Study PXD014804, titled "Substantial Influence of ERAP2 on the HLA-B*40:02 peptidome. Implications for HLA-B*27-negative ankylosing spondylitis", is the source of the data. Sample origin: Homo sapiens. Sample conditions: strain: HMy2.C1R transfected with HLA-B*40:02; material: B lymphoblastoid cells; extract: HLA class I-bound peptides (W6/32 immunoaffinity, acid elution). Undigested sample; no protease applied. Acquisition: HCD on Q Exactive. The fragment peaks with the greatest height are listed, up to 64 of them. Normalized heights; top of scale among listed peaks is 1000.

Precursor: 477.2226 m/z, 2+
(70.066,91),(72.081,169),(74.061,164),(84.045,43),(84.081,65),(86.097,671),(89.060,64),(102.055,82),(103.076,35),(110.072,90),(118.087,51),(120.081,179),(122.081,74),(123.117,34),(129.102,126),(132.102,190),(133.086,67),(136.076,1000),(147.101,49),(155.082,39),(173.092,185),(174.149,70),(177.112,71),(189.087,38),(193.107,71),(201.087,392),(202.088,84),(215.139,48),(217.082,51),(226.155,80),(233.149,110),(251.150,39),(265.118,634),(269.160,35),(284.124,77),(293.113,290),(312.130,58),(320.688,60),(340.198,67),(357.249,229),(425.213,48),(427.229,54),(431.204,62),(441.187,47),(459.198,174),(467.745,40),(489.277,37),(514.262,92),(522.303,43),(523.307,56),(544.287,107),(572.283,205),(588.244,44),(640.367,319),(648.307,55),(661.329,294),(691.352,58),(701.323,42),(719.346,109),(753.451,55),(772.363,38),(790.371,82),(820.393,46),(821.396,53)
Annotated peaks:
84.045  E-H2O immonium
86.097  L/I immonium
102.055  E immonium
110.072  H immonium
120.081  F immonium
136.076  Y immonium
251.150  int(HI)
265.118  a2
293.113  b2
312.130  int(SSH)
340.198  y3
425.213  int(SSHI)
427.229  y4
459.198  int(FSSH)
514.262  y5
661.329  y6
772.363  y7-H2O
790.371  y7
Suggested sequence: YEFSSHIA (99%)
Modifications: none | Chemical formula: C44H60N10O14 | Mass error: +1.7 ppm | Share of listed intensity explained: 48% | Cleavages seen: 5 of 7 | Source protein: Zinc finger protein Aiolos (IKZF3, Q9UKT9) | Taxon: Homo sapiens | Neutral mass: 952.431 Da | Order taken from the database: H6-A8